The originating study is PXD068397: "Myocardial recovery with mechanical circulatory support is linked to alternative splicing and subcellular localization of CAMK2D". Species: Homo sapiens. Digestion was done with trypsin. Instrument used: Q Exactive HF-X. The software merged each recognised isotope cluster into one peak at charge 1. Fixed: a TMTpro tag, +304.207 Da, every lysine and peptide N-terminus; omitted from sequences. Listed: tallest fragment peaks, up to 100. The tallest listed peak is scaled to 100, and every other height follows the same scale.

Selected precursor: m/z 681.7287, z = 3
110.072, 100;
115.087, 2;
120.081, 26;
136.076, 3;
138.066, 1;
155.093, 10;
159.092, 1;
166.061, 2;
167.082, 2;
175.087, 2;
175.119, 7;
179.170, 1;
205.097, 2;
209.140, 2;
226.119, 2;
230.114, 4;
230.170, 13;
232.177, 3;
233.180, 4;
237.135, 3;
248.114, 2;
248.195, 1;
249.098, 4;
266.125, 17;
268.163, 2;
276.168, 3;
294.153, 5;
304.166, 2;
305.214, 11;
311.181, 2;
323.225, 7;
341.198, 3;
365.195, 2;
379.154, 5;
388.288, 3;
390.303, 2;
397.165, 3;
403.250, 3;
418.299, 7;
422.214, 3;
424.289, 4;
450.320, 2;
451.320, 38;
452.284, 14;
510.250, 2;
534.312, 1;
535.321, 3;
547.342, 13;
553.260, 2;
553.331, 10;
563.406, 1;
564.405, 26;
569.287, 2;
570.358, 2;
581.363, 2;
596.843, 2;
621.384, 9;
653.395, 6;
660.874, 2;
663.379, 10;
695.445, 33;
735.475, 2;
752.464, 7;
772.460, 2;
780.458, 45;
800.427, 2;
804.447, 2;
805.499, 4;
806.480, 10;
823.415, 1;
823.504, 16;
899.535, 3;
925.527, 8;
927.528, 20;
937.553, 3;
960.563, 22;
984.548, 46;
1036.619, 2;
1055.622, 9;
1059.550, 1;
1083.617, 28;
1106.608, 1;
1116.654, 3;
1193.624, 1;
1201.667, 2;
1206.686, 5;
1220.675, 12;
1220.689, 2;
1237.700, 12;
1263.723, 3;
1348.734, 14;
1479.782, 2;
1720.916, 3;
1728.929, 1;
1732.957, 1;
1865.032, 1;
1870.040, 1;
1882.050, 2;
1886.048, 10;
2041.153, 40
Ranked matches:
#1 FTQVFGVHQMLK 99%
Elemental formula: C83[13C]14H153N19[15N]4O22S
Monoisotopic mass: 2042.1632 Da
Mass error: +0.5 ppm
Intensity explained: 69%
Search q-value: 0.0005
Neutral mass: 2042.164 Da
Annotated peaks: imm(H) (110.072); b6 (984.548); b4 (780.458); y1 (451.320); y3 (695.445); b7 (1083.617); y2 (564.405); imm(F) (120.081); y5 (960.563); b5 (927.528); int(HQ) (266.125); y4 (823.504); b1 (452.284); b9 (1348.734); b8 (1220.675); cleaved tag (305.214); b3-H2O (663.379); b2 (553.331); y4-NH3 (806.480); a7 (1055.622); a4 (752.464); a3 (653.395); a1 (424.289); y4-H2O (805.499); int(TQ) (230.114); b2-H2O (535.321); y7 (1116.654); y8 (1263.723); int(HQM) (397.165); int(VH) (237.135); int(GVHQ) (422.214); a5 (899.535); b10 (1479.782); int(HQML) (510.250); int(VFG) (304.166); int(FG) (205.097); int(VH-CO) (209.140); int(VHQ) (365.195)